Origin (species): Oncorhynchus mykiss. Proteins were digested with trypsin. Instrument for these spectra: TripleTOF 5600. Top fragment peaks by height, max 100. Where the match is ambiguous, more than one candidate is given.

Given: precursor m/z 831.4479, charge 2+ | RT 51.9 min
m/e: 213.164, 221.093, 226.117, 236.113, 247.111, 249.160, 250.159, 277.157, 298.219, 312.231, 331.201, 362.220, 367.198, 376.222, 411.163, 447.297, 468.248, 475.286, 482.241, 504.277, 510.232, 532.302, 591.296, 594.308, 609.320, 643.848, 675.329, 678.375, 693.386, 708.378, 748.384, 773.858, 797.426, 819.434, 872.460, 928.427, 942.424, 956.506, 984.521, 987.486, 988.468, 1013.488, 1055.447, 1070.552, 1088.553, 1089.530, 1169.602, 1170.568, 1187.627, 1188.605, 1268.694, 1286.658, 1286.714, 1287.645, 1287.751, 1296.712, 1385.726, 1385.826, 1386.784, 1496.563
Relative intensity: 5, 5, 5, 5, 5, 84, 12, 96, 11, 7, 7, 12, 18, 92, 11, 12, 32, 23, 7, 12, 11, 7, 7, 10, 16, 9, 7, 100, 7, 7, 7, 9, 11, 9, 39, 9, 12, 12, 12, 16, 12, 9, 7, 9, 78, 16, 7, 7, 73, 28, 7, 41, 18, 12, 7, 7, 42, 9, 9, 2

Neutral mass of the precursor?
(m/z − 1.00728) × 2 = 1660.881 Da.

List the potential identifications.
* YIVVVTDGHPLTGYK | almost certain, 99%

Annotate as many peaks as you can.
m/z 221.093: internal GY
m/z 249.160: a2
m/z 277.157: b2
m/z 312.231: internal IVV
m/z 367.198: y3
m/z 376.222: b3
m/z 411.163: internal TDGH
m/z 447.297: a4
m/z 468.248: y4
m/z 475.286: b4
m/z 594.308: y11++
m/z 643.848: y12++
m/z 678.375: y6
m/z 693.386: y13++
m/z 797.426: y7-H2O
m/z 872.460: y8
m/z 984.521: b9
m/z 987.486: y9
m/z 1088.553: y10
m/z 1169.602: y11-H2O
m/z 1170.568: y11-NH3
m/z 1187.627: y11
m/z 1286.658: y12
m/z 1385.726: y13

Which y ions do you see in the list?
y3, y4, y6, y8, y9, y10, y11, y12 and y13.

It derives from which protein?
Collagen, type VI, alpha 1 (A0A8K9XUV1), residues 147 to 161 (not unique: other genes encoding it, 3).

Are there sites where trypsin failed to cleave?
Missed sites: 0.